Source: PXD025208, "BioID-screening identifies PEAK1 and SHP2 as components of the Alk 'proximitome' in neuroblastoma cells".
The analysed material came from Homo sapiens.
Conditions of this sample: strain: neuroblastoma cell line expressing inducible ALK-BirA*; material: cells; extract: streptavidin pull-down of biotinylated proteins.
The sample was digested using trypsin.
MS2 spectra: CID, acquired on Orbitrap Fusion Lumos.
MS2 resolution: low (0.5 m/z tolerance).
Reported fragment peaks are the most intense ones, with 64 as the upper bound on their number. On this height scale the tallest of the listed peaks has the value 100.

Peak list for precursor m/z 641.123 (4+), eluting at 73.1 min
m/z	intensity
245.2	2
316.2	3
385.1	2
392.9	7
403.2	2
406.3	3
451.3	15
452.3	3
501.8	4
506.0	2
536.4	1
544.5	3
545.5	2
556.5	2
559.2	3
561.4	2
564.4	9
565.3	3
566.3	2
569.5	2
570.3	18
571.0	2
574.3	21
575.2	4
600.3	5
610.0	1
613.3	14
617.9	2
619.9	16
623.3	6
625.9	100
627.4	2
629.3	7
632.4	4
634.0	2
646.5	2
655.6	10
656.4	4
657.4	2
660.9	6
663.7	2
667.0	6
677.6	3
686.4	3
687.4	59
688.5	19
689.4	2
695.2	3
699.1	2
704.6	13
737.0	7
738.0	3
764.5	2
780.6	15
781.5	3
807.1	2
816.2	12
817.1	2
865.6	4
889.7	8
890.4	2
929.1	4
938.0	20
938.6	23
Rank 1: [TMTpro]-TPAIPFASYGLHHTSLLK[TMTpro] 99%
Elemental formula: C108[13C]14H191N25[15N]4O30 | Intensity explained: 67% | Cleavages seen: 11 of 17 | Observed mass: 2560.463 Da | Order not shown by the fragments: P2-A3, A7-S8, Y9-L11, T14-S15
Peaks accounted for:
451.3	y1
564.4	y2
677.6	y3
865.6	y5
570.3	y7^2
737.0	y10^2
816.2	y12^2
889.7	y13^2
938.0	y14^2
625.9	y14^3
406.3	b1
574.3	b3
687.4	b4
704.6	b17^3
655.6	y9^2 or b10^2
780.6	y11^2 or b12^2
452.3	y1 M+1
565.3	y2 M+1
575.2	b3 M+1
688.5	b4 M+1